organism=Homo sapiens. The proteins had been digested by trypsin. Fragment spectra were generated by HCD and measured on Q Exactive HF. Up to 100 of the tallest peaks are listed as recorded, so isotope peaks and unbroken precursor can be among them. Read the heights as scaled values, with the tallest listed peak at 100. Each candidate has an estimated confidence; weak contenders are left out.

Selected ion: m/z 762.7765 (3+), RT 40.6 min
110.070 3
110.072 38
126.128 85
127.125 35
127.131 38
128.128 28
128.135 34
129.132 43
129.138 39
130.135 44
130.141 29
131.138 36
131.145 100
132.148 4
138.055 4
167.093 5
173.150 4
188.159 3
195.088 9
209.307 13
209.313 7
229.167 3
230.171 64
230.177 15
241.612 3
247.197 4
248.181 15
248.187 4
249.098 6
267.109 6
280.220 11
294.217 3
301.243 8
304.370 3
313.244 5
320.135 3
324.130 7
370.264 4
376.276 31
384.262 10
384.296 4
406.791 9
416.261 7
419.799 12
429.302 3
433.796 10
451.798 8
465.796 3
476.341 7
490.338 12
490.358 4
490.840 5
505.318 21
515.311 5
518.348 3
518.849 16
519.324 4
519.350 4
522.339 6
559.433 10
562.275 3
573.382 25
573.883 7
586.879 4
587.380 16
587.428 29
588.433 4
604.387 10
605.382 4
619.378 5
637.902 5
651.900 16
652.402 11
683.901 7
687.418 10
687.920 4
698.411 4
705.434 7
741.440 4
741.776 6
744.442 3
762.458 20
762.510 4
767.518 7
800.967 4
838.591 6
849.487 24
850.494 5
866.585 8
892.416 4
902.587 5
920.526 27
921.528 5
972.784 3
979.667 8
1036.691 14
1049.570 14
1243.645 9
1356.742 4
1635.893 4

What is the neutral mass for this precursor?
2285.308 Da, which is the difference m/z − 1.00728 multiplied by 3.

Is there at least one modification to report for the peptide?
Yes. Reportable: a TMT 6/10/11-plex tag on the N-terminus, a TMT 6/10/11-plex tag on K1, oxidation on M3 and a TMT 6/10/11-plex tag on K15.

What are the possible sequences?
(tmt)-K(tmt)PM(ox)VLGHEASGTVEK(tmt)
P(correct): 99%

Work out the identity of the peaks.
imm. H: 110.072
tag reporter: 126.128
tag reporter: 127.125
tag reporter: 127.131
tag reporter: 128.128
tag reporter: 128.135
tag reporter: 129.132
tag reporter: 129.138
tag reporter: 130.135
tag reporter: 130.141
tag reporter: 131.138
tag reporter: 131.145
tag reporter iso1: 132.148
tag ion: 230.171
b1 2+: 294.217
GHE internal: 324.130
y1: 376.276
b3 2+: 416.261
b4 2+: 465.796
y2: 505.318
b5 2+: 522.339
a1: 559.433
b1: 587.428
b1 iso1: 588.433
y3: 604.387
b7 2+: 619.378
b8 2+: 683.901
y4-H2O: 687.418
y4: 705.434
precursor-CH4SO 3+: 741.440
precursor-CH4SO 3+ iso1: 741.776
y5-H2O: 744.442
b3-CH4SO: 767.518
y6: 849.487
y6 iso1: 850.494
b4-CH4SO: 866.585
y7: 920.526
y7 iso1: 921.528
b5-CH4SO: 979.667
b6-CH4SO: 1036.691
y8: 1049.570
y10: 1243.645
y11: 1356.742
y14-CH4SO: 1635.893

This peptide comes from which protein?
Sorbitol dehydrogenase (SORD, Q00796), residues 64 to 78.

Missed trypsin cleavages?
No.

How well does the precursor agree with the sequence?
We calculate m/z 762.7747, so the error is +2.4 ppm.